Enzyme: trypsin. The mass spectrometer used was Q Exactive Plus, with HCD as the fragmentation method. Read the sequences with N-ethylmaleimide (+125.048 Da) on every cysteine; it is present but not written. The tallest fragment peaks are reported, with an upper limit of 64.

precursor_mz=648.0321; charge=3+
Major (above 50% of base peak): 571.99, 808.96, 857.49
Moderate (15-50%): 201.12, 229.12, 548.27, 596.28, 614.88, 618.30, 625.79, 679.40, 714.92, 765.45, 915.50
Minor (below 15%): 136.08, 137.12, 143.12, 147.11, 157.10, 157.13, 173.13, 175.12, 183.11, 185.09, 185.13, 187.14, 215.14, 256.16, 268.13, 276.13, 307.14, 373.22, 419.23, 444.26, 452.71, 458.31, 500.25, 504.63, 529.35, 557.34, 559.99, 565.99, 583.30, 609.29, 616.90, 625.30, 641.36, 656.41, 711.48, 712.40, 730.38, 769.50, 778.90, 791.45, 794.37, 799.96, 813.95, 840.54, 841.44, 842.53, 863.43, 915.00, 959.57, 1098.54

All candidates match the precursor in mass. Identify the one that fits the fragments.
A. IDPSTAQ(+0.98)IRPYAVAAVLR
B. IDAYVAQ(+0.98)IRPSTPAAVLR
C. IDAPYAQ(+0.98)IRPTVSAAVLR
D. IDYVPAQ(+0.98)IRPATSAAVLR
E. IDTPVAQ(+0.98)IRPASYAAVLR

Answer: A

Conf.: 99%
Labelled peaks:
Imm-Y: 136.08
internal-PS-CO: 157.10
y1: 175.12
internal-PS: 185.09
a2: 201.12
b2: 229.12
y4: 458.31
y5: 529.35
y16^3: 571.99
y11^2: 614.88
y12^2: 679.40
y13^2: 714.92
y14^2: 765.45
y15-H2O^2: 799.96
y15^2: 808.96
y16^2: 857.49
y17^2: 915.00
y17^2 iso1: 915.50
y9: 959.57